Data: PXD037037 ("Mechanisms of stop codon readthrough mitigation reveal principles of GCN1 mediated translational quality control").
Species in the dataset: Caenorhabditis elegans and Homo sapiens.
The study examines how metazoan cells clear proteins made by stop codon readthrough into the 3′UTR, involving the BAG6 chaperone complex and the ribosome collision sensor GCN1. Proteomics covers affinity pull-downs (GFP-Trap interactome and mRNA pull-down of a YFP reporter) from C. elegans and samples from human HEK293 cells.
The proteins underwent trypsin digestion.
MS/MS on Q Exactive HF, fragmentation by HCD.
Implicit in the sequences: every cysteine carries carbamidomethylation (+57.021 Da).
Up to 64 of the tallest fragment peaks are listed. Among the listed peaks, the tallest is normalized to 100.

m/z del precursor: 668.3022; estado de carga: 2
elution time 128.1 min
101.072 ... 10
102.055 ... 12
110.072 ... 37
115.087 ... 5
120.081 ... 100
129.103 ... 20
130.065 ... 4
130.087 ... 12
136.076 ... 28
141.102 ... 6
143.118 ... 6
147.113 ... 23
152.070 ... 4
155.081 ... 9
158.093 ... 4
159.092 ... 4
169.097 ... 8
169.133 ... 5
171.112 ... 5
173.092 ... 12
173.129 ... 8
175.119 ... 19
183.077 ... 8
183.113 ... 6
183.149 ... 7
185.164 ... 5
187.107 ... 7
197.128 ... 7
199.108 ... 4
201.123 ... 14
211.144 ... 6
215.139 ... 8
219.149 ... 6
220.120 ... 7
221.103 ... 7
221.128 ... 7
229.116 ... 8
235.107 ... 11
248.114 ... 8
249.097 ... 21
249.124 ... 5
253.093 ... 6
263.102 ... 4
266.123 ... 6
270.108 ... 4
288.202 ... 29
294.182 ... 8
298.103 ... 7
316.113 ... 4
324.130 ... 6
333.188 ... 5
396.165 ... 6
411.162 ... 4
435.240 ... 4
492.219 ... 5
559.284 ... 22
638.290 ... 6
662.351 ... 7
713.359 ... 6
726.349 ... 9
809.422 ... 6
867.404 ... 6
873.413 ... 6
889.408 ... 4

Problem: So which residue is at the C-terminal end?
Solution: The residue is lysine (K).

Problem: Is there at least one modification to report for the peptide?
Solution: Yes, oxidation on M7.

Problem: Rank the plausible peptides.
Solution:
  EADFFGM[Oxidation]EVFK (99%)

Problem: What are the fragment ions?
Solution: 147.11 (y1); 294.18 (y2); 726.35 (y6); 873.41 (y7); 316.11 (b3); 129.10 (y1-18); 130.09 (y1-17); 662.35 (y6-64); 809.42 (y7-64); 183.08 (b2-18); 298.10 (b3-18); 102.06 (a1); 173.09 (a2); 120.08 (imm F)

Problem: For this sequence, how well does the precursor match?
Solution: Theory gives m/z 668.2999; the error is then +3.4 ppm.

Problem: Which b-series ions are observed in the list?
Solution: b3.

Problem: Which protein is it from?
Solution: BTB domain-containing protein (CELE_F46G10.1, Q20476, Caenorhabditis elegans), residues 125 to 135.

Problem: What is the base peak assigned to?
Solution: Assignment for m/z 120.081: imm F, i.e. the immonium ion of phenylalanine.